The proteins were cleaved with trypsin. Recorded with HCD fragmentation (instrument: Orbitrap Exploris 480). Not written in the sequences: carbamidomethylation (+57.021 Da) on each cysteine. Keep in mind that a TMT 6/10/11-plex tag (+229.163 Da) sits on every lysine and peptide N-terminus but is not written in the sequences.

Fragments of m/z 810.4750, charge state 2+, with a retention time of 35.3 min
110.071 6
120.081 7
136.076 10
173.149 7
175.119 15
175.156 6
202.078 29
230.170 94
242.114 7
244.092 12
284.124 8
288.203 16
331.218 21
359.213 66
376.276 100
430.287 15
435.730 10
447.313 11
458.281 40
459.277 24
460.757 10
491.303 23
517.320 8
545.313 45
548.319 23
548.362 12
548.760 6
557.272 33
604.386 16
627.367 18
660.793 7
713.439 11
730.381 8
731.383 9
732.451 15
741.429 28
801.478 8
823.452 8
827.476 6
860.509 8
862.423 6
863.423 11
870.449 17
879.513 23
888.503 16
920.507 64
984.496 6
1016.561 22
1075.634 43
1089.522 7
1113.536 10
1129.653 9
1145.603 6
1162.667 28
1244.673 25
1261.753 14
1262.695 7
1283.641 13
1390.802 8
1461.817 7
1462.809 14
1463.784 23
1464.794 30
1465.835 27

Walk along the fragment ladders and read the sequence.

The precursor at m/z 810.4750, charge 2+, has a neutral mass of 1618.935 Da.

y ions read from the C-terminal end; the starting point is water plus a proton (19.018):
y1 376.276: +357.258 = K(+229.16)
y2 491.303: +115.027 = D
y3 604.386: +113.083 = L/I
y4 732.451: +128.065 = Q
y5 879.513: +147.062 = F
y7 1075.634: +196.121 = possibly P + V (order not shown)
y8 1162.667: +87.033 = S
From the last y ion up to MH+: 457.28 = possibly D + L/I, or E + V, or M + P, after taking off the terminal +229.16 (order not shown)

b ladder, starting at 1.007 for a proton, read from the N-terminus:
b1 359.213: +358.206 = E with the terminal +229.16
b2 458.281: +99.068 = V
b3 545.313: +87.032 = S
b5 741.429: +196.116 = possibly P + V (order not shown)
b6 888.503: +147.074 = F
b7 1016.561: +128.058 = Q
b8 1129.653: +113.092 = L/I
b9 1244.673: +115.020 = D
Gap between the last b ion and the whole peptide (MH+, less water): 357.26 = K(+229.16)

From these steps alone: EVS[196.116 Da]FQLDK. Mass does not tell L from I, so L stands for either.

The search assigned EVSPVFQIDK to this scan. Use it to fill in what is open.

Gap 196.116 -> PV (196.121)
The peptide's calculated mass is 1618.934 Da.

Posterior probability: 99%
Annotated peaks: 376.276 is y1, 491.303 is y2, 604.386 is y3, 732.451 is y4, 879.513 is y5, 1075.634 is y7, 1162.667 is y8, 359.213 is b1, 458.281 is b2, 545.313 is b3, 741.429 is b5, 888.503 is b6, 1016.561 is b7, 1129.653 is b8, 1244.673 is b9, 331.218 is a1, 430.287 is a2, 517.320 is a3, 713.439 is a5, 860.509 is a6, 120.081 is imm(F), 230.170 is intact tag